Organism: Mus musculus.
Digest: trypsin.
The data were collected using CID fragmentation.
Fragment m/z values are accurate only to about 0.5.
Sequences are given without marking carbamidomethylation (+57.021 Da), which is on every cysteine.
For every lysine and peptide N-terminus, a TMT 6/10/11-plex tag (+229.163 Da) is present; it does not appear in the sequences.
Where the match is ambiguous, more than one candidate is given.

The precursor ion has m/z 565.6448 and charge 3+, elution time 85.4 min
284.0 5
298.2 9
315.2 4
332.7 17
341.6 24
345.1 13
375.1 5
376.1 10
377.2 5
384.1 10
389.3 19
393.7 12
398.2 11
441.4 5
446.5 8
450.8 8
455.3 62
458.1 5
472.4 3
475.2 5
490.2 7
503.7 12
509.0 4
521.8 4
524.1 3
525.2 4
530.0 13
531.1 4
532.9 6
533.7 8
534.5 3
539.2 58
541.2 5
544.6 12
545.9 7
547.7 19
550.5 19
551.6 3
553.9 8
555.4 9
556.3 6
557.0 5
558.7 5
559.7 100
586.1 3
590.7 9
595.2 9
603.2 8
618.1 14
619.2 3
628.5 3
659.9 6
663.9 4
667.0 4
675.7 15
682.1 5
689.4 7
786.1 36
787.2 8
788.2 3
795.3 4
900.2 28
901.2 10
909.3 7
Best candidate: DIHSINPAQLMAR
Probability correct: 0.99
PTMs: only the fixed ones; Chemical formula: C70[13C]4H124N21[15N]O21S; Precursor error: -0.6 ppm; Explained intensity: 63%; Cleavages seen: 10 of 12; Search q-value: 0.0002; Organism: Mus musculus; Neutral mass: 1693.913 Da; Stretches of unproven order: M11-R13
Matched peaks: 298.2 = b3²⁺; 341.6 = b4²⁺; 345.1 = b1 or y6²⁺; 393.7 = y7²⁺; 398.2 = b5²⁺; 450.8 = y8²⁺; 455.3 = b6²⁺; 458.1 = b2; 490.2 = y4; 503.7 = b7²⁺; 539.2 = b8²⁺; 559.7 = parent-H2O³⁺; 595.2 = b3; 603.2 = b9²⁺; 618.1 = y5; 659.9 = b10²⁺; 675.7 = y12²⁺; 682.1 = b4; 786.1 = y7; 787.2 = y7 M+1; 795.3 = b5; 900.2 = y8; 901.2 = y8 M+1; 909.3 = b6